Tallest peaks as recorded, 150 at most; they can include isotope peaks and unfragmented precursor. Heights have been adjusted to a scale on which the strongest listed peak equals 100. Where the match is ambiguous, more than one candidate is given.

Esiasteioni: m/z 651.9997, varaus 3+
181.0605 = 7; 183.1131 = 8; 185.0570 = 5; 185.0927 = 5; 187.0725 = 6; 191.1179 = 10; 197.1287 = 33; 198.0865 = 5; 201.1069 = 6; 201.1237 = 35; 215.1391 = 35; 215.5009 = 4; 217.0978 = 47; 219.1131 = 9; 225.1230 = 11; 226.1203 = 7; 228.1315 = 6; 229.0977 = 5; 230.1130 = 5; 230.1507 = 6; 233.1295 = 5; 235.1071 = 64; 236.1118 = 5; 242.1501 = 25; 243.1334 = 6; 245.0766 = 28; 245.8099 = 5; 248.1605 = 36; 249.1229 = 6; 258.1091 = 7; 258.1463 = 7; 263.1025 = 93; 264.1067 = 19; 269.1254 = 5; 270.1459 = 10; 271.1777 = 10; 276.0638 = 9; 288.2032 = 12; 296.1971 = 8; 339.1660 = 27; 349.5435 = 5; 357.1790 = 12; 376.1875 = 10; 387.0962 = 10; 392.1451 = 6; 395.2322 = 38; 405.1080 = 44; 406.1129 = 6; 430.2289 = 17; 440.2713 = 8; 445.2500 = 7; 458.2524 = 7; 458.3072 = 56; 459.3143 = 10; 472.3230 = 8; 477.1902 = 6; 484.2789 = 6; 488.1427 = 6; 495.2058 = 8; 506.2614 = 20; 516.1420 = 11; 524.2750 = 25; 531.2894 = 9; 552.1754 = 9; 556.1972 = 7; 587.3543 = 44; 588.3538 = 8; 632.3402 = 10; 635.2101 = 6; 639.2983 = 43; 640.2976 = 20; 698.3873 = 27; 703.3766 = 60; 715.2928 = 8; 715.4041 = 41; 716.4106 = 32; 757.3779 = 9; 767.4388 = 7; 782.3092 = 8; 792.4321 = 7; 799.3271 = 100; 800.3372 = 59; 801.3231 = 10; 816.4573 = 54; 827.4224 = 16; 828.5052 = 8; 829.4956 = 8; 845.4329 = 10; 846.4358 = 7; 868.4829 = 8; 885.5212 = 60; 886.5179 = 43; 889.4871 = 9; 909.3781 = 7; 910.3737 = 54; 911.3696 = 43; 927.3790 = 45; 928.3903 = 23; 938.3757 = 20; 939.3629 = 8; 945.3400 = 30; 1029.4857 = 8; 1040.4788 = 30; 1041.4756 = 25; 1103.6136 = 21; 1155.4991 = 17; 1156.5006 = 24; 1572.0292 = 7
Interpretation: ELNM[Oxidation]SHNNLGLQEGLLR (99%)
Chemical formula: C81H136N26O28S | Monoisotopic mass: 1952.9738 Da | Error: +1.8 ppm | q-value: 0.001 | From protein: Uncharacterized protein (LMXM_11_0890, E9ANN3)
Explained peaks: 288.2032 y2; 458.3072 y4; 587.3543 y5; 715.4041 y6; 828.5052 y7; 885.5212 y8; 243.1334 b2; 357.1790 b3; 271.1777 y2-NH3; 698.3873 y6-NH3; 868.4829 y8-NH3; 225.1230 b2-H2O; 339.1660 b3-H2O; 938.3757 b8-H2O; 939.3629 b8-NH3; 215.1391 a2; 459.3143 y4 isotope; 588.3538 y5 isotope; 716.4106 y6 isotope; 886.5179 y8 isotope
Apparently also in the isolation window: FDLQC[Carbamidomethyl]DEFTK, 2+, precursor 651.79. Ions: 248.1605 y2; 263.1025 b2; 376.1875 b3; 395.2322 y3; 524.2750 y4; 639.2983 y5; 799.3271 y6; 1040.4788 y8; 1155.4991 y9

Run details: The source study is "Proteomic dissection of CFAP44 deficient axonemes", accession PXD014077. Sample species: Leishmania mexicana MHOM/GT/2001/U1103. Conditions of this sample: strain: MHOM/GT/2001/U1103 Cas9 T7; material: flagellar skeletons (axonemes) of promastigotes; genotype: parental (Cas9 T7); extract: detergent- and salt-insoluble flagellar skeleton fraction. The proteins were cleaved with trypsin. Instrument used: Q Exactive. Fragmentation used: HCD.